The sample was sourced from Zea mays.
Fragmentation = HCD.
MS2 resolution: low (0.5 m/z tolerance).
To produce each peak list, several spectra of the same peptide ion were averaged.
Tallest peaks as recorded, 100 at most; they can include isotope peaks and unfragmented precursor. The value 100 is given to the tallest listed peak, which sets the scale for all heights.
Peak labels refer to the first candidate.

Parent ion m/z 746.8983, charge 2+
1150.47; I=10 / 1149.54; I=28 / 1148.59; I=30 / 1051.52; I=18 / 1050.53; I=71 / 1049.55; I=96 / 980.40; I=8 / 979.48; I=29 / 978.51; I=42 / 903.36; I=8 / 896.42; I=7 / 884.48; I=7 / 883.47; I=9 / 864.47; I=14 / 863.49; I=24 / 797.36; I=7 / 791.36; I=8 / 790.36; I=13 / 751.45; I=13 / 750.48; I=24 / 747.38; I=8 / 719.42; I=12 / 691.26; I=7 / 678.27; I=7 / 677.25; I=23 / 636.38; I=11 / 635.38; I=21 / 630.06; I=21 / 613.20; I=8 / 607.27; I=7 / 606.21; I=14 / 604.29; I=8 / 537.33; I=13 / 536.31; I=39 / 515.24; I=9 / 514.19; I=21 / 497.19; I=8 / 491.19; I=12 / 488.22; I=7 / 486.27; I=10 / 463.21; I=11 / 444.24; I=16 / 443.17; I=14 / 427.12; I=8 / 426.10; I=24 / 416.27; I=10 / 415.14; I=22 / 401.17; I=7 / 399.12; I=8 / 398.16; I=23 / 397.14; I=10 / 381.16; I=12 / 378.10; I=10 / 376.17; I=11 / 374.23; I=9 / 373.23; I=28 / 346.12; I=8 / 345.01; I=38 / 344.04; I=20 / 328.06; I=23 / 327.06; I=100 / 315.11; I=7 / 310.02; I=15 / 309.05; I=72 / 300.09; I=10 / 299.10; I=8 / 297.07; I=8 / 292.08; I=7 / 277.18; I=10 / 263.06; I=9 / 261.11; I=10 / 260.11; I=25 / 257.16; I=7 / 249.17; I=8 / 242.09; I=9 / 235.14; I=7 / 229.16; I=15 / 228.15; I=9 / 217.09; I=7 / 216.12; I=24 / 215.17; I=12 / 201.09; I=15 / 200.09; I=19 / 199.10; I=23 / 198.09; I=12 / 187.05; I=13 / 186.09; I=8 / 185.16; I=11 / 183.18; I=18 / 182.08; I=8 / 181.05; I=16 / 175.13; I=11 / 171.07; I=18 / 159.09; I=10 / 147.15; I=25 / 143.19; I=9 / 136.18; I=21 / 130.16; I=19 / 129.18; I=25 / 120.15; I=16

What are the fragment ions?
147.15	y1 +K
260.11	y2 +L
373.23	y3 +L
536.31	y4 +Y
635.38	y5 +V
750.48	y6 +D
863.49	y7 +L
978.51	y8 +D
1049.55	y9 +A
1148.59	y10 +V
217.09	b2 +ES
345.01	b3 +Q
444.24	b4 +V
515.24	b5 +A
199.10	b2-H2O
327.06	b3-H2O
426.10	b4-H2O
497.19	b5-H2O
613.20	b6-NH3
136.18	imm(Y)
374.23	y3 13C
537.33	y4 13C
636.38	y5 13C
751.45	y6 13C
864.47	y7 13C
979.48	y8 13C
1050.53	y9 13C

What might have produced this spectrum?
ESQVADLDVYLLK (confident)

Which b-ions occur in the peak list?
b2, b3, b4 and b5.

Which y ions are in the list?
y1, y2, y3, y4, y5, y6, y7, y8, y9 and y10.

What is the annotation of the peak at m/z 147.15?
Identity of m/z 147.15: y1 - the last residue (K), charge 1+.

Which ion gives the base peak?
m/z: 327.06 | Ion: b3-H2O | Description: the first 3 residues (ESQ), charge 1+ after loss of water